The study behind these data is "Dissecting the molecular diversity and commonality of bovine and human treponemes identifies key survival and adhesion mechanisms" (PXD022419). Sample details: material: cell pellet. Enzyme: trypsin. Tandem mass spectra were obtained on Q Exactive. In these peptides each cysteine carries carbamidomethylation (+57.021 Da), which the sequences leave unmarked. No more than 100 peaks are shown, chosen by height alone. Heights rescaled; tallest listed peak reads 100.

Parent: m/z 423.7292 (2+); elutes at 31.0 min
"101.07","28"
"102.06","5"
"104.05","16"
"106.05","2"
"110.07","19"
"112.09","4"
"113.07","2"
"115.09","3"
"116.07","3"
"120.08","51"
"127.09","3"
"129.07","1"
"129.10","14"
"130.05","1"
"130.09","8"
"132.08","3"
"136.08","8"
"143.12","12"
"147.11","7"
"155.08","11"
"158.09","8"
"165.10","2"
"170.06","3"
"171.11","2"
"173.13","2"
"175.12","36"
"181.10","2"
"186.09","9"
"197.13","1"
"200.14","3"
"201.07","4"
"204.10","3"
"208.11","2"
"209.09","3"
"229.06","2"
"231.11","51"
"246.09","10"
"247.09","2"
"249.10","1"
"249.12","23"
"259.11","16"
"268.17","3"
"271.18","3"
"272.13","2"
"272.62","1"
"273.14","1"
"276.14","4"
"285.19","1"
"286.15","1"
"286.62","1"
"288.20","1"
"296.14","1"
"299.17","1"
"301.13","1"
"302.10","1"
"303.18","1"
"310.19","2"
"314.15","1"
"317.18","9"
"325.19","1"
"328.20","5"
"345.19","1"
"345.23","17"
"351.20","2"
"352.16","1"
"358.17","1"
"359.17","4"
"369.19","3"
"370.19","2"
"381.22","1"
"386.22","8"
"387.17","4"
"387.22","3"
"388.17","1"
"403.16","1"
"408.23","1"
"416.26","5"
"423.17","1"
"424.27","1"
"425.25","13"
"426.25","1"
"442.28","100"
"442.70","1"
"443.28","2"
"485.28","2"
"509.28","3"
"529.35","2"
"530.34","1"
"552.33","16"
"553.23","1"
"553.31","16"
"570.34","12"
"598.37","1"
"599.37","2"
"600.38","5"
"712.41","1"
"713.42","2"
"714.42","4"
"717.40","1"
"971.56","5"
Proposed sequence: EFQPGIR, probability 0.99
Mods: none; Formula: C38H59N11O11; Share of listed intensity explained: 51%; Observed mass: 845.444 Da; Order taken from the database: none
Labelled peaks:
- a1+, 102.06
- Imm-R-NH3, 112.09
- Imm-F, 120.08
- int. PG-CO, 127.09
- int. GI-CO, 143.12
- int. PG, 155.08
- y1-NH3+, 158.09
- int. GI, 171.11
- y1+, 175.12
- a2+, 249.12
- b2-H2O+, 259.11
- int. PGI, 268.17
- y2-NH3+, 271.18
- int. FQ, 276.14
- y2+, 288.20
- y3-NH3+, 328.20
- y3+, 345.23
- b3-H2O+, 387.17
- b3-H2O+ 13C, 388.17
- y4-H2O+, 424.27
- y4+, 442.28
- y4+ 13C, 443.28
- y5-NH3+, 553.31
- y5+, 570.34
- y6+, 717.40